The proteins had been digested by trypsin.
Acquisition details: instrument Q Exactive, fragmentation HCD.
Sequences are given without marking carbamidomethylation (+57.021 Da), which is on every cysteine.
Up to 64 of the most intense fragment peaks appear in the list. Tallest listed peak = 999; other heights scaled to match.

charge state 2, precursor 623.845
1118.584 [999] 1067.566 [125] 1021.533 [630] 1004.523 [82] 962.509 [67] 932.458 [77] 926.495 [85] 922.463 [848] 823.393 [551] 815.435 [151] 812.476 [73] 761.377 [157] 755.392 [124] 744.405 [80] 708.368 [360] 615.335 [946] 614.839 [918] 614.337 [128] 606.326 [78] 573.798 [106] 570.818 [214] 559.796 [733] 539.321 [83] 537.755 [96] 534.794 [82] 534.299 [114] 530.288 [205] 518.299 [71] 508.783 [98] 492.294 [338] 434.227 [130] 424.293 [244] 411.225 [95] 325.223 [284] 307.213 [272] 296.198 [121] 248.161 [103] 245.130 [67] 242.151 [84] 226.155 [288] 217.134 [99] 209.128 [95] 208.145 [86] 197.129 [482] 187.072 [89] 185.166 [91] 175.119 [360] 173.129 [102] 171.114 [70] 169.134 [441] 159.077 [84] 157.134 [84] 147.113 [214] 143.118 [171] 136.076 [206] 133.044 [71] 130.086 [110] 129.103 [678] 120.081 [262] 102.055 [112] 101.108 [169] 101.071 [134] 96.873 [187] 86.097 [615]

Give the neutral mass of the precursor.
M = (m/z − 1.00728) × 2 = 1245.675 Da.

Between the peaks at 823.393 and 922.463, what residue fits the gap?
Peak-to-peak difference 99.070; matches valine (V), residue mass 99.068.

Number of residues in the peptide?
The peptide is 11 residues long.

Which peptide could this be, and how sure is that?
KPVVDTDVFAR
Assignment confidence: 99%

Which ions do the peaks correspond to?
101.11: a1, 120.08: immonium F, 169.13: int PV-CO, 175.12: y1, 197.13: int PV, 208.15: b2-H2O, 209.13: b2-NH3, 226.16: b2, 296.20: int PVV, 307.21: b3-H2O, 325.22: b3, 411.23: int PVVD, 424.29: b4, 492.29: y4, 539.32: b5, 559.80: y10 2+, 614.84: precursor-H2O 2+, 615.34: precursor-NH3 2+, 708.37: y6, 755.39: b7, 823.39: y7, 922.46: y8, 1021.53: y9, 1118.58: y10

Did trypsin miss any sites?
No missed cleavages.

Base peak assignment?
The peak at m/z 1118.584 belongs to y10, i.e. the last 10 residues (PVVDTDVFAR), charge 1+.